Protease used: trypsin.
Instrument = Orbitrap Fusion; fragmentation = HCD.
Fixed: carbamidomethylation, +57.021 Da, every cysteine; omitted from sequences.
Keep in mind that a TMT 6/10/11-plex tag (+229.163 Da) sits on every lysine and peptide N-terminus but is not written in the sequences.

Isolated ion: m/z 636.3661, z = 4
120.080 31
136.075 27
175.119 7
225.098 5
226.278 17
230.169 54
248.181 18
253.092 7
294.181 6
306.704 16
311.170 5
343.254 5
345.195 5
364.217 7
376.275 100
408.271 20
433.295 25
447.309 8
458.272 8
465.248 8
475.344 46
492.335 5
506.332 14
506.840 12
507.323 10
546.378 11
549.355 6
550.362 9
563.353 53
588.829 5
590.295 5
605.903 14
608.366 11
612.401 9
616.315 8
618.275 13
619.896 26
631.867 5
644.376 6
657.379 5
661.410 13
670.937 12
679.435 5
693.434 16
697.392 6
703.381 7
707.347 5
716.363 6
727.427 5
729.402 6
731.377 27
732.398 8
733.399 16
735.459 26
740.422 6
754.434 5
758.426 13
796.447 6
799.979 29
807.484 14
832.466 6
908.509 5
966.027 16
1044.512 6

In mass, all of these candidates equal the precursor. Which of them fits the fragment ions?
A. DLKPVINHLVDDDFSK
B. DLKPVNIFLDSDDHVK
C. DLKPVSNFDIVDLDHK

The peptide is DLKPVNIFLDSDDHVK (B). Matched b and y fragment ions: 5 for A, 17 for B and 4 for C.

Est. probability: 0.99
What each peak is: y1+ = 376.275 | y2+ = 475.344 | y3+ = 612.401 | y3++ = 306.704 | y4+ = 727.427 | y4++ = 364.217 | y6++ = 465.248 | y7+ = 1044.512 | b1+ = 345.195 | b3++ = 408.271 | b5++ = 506.332 | b6++ = 563.353 | b7++ = 619.896 | b8++ = 693.434 | b10++ = 807.484 | b12++ = 908.509 | b13++ = 966.027 | prec-H2O++++ = 631.867 | internal-DH-CO = 225.098 | internal-DH = 253.092 | internal-PVN = 311.170 | F immonium = 120.080 | whole tag = 230.169